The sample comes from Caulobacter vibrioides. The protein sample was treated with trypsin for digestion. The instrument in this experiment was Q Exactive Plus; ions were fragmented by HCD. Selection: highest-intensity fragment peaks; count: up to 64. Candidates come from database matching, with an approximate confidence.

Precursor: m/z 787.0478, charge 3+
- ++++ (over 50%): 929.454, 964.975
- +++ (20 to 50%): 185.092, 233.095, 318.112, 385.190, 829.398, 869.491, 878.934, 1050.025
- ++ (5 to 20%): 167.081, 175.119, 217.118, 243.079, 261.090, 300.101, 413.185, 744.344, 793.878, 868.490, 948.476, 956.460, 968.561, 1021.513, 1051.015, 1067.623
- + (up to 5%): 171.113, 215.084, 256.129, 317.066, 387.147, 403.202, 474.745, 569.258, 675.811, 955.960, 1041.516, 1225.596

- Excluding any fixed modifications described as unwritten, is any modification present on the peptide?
  No, none.

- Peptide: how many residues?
  Peptide length = 21 residues.

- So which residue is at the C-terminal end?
  The residue is arginine (R).

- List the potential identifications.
  EMGIATVAVHSEADRNSMWVR [high, 99%]

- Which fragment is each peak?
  {"y17(2+)": 964.975, "y16(2+)": 929.454, "y14(2+)": 829.398, "y19(2+)": 1050.025, "y15(2+)": 878.934, "b3": 318.112, "a2": 233.095, "y17-NH3(2+)": 956.460, "b2-H2O": 243.079, "y1": 175.119, "b3-H2O": 300.101, "y13(2+)": 793.878, "y7": 948.476, "b4-H2O": 413.185, "y12(2+)": 744.344, "y18(2+)": 1021.513, "b2": 261.090, "y11(2+)": 675.811, "y19-NH3(2+)": 1041.516, "y7(2+)": 474.745, "internal-GI": 171.113, "y17-H2O(2+)": 955.960, "b12": 1225.596}

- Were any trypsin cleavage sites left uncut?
  No cut occurred after R15, so the count is 1.